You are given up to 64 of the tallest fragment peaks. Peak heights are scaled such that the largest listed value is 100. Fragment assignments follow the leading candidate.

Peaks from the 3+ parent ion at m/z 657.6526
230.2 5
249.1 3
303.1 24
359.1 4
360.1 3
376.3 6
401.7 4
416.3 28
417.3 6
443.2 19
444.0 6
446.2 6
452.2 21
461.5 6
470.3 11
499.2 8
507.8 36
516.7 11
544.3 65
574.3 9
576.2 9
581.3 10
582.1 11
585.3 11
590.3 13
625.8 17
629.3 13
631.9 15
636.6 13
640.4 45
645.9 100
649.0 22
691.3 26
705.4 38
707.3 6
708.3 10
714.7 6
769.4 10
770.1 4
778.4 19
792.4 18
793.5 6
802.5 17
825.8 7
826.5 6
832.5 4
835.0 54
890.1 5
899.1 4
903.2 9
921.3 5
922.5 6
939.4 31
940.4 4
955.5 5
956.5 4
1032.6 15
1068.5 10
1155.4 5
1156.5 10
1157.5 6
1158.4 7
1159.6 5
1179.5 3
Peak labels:
y2: 303.1
y3: 416.3
y4: 544.3
y5: 691.3
y6: 792.4
y7: 939.4
y7(2+): 470.3
y8: 1068.5
y9(2+): 585.3
b2: 446.2
b3: 574.3
b6(2+): 452.2
b7(2+): 516.7
b8: 1179.5
b8(2+): 590.3
b9(2+): 640.4
b11(2+): 778.4
b12(2+): 835.0
b13(2+): 899.1
y9-H2O(2+): 576.2
b7-H2O(2+): 507.8
b8-H2O(2+): 581.3
b9-H2O(2+): 631.9
b10-H2O(2+): 705.4
b11-H2O(2+): 769.4
y3 isotope: 417.3
y6 isotope: 793.5
y7 isotope: 940.4
Likeliest peptide: (+229.16)-SEQNNTEM(+15.99)TFQIQR, probability 0.99
Modified residues: a TMT 6/10/11-plex tag on the N-terminus and oxidation on M8; Elemental formula: C78[13C]4H132N23[15N]O30S; Error: -0.3 ppm; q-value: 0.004; From protein: Protein-export protein SecB (secB, P0AG88); Observed mass: 1969.936 Da; Residues whose order the peaks leave open: S1-E2

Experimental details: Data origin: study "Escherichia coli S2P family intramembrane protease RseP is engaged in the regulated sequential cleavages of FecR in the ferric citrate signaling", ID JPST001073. The sample comes from Escherichia coli. The study searched for new substrates and physiological roles of the E. coli intramembrane protease RseP. Membrane fractions from a ΔrseA ΔrseP strain expressing wild-type RseP or the proteolytically inactive RseP(E23Q) (three biological replicates each) were compared by TMT 6-plex quantitative proteomics. Mid-log cells in L broth with glucose, IPTG, cAMP at 30 °C; membranes by ultracentrifugation, PTS solubilisation, Lys-C/trypsin digestion, TMT 6-plex labelling, SCX StageTip fractionation; nanoLC C18, Orbitrap Fusion Lumos SPS-MS3. Conditions of this sample: strain: K-12 ΔrseA ΔrseP (KK377); material: cells; extract: membrane fraction; medium: L broth with 0.4% glucose, 1 mM IPTG, 1 mM cAMP; time: mid-log phase; method: TMT 6-plex, SPS-MS3, Orbitrap Fusion Lumos, CID ion trap MS2; tmt channels: RseP wild type and RseP(E23Q) mutant, 3 replicates each. Digestion was done with trypsin. Low-resolution MS/MS; allow 0.5 m/z on fragment masses.